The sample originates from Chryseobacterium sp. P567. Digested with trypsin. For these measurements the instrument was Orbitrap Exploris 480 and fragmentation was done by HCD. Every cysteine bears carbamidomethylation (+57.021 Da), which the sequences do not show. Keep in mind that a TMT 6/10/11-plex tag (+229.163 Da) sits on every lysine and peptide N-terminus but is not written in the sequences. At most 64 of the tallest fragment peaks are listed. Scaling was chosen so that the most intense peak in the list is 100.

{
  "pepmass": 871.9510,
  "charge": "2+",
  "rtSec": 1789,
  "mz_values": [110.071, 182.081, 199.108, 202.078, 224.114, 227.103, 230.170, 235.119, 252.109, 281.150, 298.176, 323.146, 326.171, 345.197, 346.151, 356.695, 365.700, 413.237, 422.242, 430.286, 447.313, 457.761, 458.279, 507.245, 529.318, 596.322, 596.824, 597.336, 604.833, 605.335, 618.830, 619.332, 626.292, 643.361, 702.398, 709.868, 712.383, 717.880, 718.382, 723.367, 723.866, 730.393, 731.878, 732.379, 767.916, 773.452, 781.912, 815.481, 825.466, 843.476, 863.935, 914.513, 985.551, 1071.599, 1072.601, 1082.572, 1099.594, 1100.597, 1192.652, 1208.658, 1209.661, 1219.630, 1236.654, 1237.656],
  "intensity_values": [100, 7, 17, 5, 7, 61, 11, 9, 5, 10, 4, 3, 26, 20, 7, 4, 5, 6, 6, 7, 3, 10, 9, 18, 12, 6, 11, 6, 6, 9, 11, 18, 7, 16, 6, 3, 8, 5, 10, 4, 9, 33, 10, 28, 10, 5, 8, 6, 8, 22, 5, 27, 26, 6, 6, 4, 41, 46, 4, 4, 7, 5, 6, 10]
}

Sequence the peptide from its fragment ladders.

Converting the precursor at m/z 871.9510 (2+) to neutral mass gives 1741.887 Da.

y ladder as read from the C-terminus, with water plus a proton (19.018) as the base:
y1 182.081: +163.063 = Y
y2 281.150: +99.069 = V
y4 507.245: +226.095 = a gap (could be E + P, in either order)
Spacing between the final y ion and MH+: 1235.65 = unidentified residues

Here is the b series, read from the N-terminus and starting from a proton (1.007):
b1 345.197: +344.190 = D with the terminal +229.16
b2 458.279: +113.082 = L/I
b3 529.318: +71.039 = A
b4 643.361: +114.043 = N
b5 730.393: +87.032 = S
b6 843.476: +113.083 = L/I
b7 914.513: +71.037 = A
b8 985.551: +71.038 = A
b9 1099.594: +114.043 = N
b10 1236.654: +137.060 = H

Together the steps give DLANSLAANH[gap 226.095]VY, with each open stretch written as its mass. I and L are not distinguished.

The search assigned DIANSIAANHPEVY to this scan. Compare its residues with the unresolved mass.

- PE: calculated 226.095, observed 226.095
Peptide mass: 1741.884 Da (calculated).

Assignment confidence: very high
Fragment assignments: 182.081 y(1); 281.150 y(2); 507.245 y(4); 345.197 b(1); 458.279 b(2); 529.318 b(3); 643.361 b(4); 730.393 b(5); 843.476 b(6); 914.513 b(7); 985.551 b(8); 1099.594 b(9); 1236.654 b(10); 618.830 b(10)^2+; 731.878 b(12)^2+; 626.292 y(5)-H2O; 712.383 b(5)-H2O; 825.466 b(6)-H2O; 1082.572 b(9)-NH3; 1219.630 b(10)-NH3; 723.367 b(12)-NH3^2+; 430.286 a(2); 702.398 a(5); 815.481 a(6); 1071.599 a(9); 1208.658 a(10); 199.108 PE-CO internal; 224.114 NH-CO internal; 227.103 PE internal; 235.119 HP internal; 252.109 NH internal; 323.146 ANH internal; 326.171 PEV internal; 110.071 imm H; 230.170 tag ion; 1072.601 a(9) M+1; 1100.597 b(9) M+1